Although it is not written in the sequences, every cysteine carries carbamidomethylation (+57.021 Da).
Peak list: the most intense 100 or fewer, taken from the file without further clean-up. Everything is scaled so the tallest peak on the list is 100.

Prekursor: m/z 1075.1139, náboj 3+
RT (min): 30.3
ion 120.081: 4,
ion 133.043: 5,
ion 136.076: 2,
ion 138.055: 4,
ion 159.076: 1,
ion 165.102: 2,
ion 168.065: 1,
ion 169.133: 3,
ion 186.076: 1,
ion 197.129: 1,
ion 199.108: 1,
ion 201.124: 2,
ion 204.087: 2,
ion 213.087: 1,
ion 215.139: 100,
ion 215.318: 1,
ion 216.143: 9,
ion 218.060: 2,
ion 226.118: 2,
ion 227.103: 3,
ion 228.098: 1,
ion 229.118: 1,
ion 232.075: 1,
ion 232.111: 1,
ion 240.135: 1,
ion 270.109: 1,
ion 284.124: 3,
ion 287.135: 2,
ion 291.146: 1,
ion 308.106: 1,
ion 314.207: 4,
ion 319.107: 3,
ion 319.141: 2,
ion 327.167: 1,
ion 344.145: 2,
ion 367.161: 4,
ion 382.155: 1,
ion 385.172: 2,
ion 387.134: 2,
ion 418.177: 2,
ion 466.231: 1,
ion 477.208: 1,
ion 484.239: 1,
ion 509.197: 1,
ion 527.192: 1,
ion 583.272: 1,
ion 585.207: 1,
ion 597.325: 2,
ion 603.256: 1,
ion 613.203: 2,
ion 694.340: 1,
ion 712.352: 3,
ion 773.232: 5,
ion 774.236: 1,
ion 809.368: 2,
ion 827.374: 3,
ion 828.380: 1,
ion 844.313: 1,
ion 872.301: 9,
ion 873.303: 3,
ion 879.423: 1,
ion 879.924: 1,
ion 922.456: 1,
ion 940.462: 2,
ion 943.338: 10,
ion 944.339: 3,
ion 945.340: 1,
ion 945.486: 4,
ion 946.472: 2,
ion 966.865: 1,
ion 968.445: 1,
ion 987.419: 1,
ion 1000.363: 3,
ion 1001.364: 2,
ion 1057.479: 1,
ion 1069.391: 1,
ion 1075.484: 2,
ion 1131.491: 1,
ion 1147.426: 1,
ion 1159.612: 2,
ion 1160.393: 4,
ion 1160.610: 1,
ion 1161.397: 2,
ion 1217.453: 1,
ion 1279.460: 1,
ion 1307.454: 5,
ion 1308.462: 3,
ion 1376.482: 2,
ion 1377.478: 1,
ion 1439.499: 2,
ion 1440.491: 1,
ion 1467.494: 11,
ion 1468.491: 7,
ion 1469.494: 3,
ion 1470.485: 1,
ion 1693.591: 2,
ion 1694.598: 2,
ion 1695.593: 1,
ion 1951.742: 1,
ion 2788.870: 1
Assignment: ACEDHCVAGCFCPEGTVLDDIGQTGCVPV 90%
Modified residues: only the fixed ones; Theoretical neutral mass: 3222.3185 Da; Precursor mass error: +0.4 ppm; Share of listed intensity explained: 78%; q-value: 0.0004; From protein: Mucin-5AC (MUC5AC, P98088); Location: 363-391; Order not fixed by the main ion series: A1-C2, E3-H5, P13-E14, G15-D20, I21-C26, P28-V29
Ion assignments:
| m/z | ion |
|---|---|
| 120.081 | immonium F |
| 133.043 | immonium C(cam) |
| 159.076 | int GT |
| 197.129 | y2-H2O |
| 199.108 | int PE-CO |
| 201.124 | int TV |
| 215.139 | y2 |
| 216.143 | y2 M+1 |
| 218.060 | int GC |
| 227.103 | int PE |
| 229.118 | int LD |
| 232.075 | b2 |
| 284.124 | int PEG |
| 287.135 | int GQT |
| 308.106 | int CF |
| 314.207 | y3 |
| 319.107 | int TGC |
| 344.145 | int LDD |
| 385.172 | int PEGT |
| 387.134 | int CPE |
| 418.177 | int TGCV |
| 484.239 | int PEGTV |
| 585.207 | a5 |
| 597.325 | int PEGTVL |
| 613.203 | b5 |
| 773.232 | b6 |
| 774.236 | b6 M+1 |
| 844.313 | a7 |
| 872.301 | b7 |
| 873.303 | b7 M+1 |
| 943.338 | b8 |
| 944.339 | b8 M+1 |
| 945.340 | b8 M+2 |
| 966.865 | b17-H2O²⁺ |
| 1000.363 | b9 |
| 1001.364 | b9 M+1 |
| 1147.426 | b20²⁺ |
| 1160.393 | b10 |
| 1161.397 | b10 M+1 |
| 1279.460 | a11 |
| 1307.454 | b11 |
| 1308.462 | b11 M+1 |
| 1439.499 | a12 |
| 1440.491 | a12 M+1 |
| 1467.494 | b12 |
| 1468.491 | b12 M+1 |
| 1469.494 | b12 M+2 |
| 1470.485 | b12 M+3 |
| 1693.591 | b14 |
| 1694.598 | b14 M+1 |
| 1695.593 | b14 M+2 |

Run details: Sample species: Homo sapiens. The study asks whether elexacaftor/tezacaftor/ivacaftor (ETI) modulator therapy shifts the cystic fibrosis sputum proteome toward health. Sputum from people with cystic fibrosis was sampled before and after starting ETI and compared with sputum from healthy volunteers and with repeat samples from patients not eligible for ETI, using label-free proteomics. Experimental condition: material: sputum. Proteolysis was carried out with trypsin. Acquisition instrument: Q Exactive HF.